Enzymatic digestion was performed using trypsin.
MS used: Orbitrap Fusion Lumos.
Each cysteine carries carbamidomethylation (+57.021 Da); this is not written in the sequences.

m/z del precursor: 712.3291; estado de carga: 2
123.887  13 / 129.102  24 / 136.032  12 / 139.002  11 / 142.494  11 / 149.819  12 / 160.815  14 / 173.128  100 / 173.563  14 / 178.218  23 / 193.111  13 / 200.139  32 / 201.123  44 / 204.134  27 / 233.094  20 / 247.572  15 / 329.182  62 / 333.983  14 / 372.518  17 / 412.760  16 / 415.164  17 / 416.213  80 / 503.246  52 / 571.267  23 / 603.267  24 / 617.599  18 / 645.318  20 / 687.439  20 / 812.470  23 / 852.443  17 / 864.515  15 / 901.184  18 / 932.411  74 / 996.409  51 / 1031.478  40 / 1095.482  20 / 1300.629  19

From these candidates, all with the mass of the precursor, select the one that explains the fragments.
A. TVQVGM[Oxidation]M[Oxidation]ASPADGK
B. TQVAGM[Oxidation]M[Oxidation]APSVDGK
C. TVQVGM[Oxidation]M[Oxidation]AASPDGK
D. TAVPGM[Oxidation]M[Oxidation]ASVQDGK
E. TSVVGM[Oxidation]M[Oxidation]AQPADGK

C, i.e. TVQVGM[Oxidation]M[Oxidation]AASPDGK. Matches among the b and y ions: 6 for A, 3 for B, 8 for C, 1 for D and 1 for E.

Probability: 99%
Fragment ions:
m/z 204.13: y2
m/z 416.21: y4
m/z 503.25: y5
m/z 645.32: y7
m/z 996.41: y10
m/z 1095.48: y11
m/z 201.12: b2
m/z 329.18: b3
m/z 129.10: y1-H2O
m/z 932.41: y10-CH4SO
m/z 1031.48: y11-CH4SO
m/z 603.27: y12-H2O^2
m/z 173.13: a2